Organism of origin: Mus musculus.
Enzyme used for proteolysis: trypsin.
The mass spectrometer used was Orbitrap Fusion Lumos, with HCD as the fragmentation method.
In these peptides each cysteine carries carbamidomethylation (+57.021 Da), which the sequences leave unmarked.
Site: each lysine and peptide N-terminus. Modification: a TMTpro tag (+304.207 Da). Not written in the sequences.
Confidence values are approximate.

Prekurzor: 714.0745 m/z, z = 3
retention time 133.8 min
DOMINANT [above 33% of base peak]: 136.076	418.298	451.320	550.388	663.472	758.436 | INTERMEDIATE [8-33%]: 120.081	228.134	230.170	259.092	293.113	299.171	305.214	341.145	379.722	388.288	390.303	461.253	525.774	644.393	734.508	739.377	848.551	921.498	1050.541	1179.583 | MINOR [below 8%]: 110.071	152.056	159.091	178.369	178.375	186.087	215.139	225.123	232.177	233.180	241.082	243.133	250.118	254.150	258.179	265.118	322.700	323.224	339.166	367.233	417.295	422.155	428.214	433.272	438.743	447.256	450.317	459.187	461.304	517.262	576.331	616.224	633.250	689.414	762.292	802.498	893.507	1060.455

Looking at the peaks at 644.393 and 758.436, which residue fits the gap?
The step is 114.043; asparagine (N) has residue mass 114.043 and matches it.

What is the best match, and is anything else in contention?
#1 LPENYEELNALVK (secure, 99%)

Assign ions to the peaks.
{"b1": 418.298, "y1": 451.320, "b4": 758.436, "y2": 550.388, "immonium Y": 136.076, "y3": 663.472, "b7": 1179.583, "b3": 644.393, "b5": 921.498, "intact tag": 305.214, "b6": 1050.541, "internal-EE": 259.092, "y4": 734.508, "a1": 390.303, "internal-PEN": 341.145, "internal-YE": 293.113, "internal-LN": 228.134, "internal-LNA": 299.171, "y5": 848.551, "internal-PENYE": 633.250, "internal-NA": 186.087, "internal-EE-H2O": 241.082, "internal-PENYEE": 762.292, "internal-YEE": 422.155, "internal-EL-CO": 215.139, "a5": 893.507, "internal-YE-CO": 265.118, "internal-EL-H2O": 225.123, "internal-ELNA": 428.214, "internal-EL": 243.133}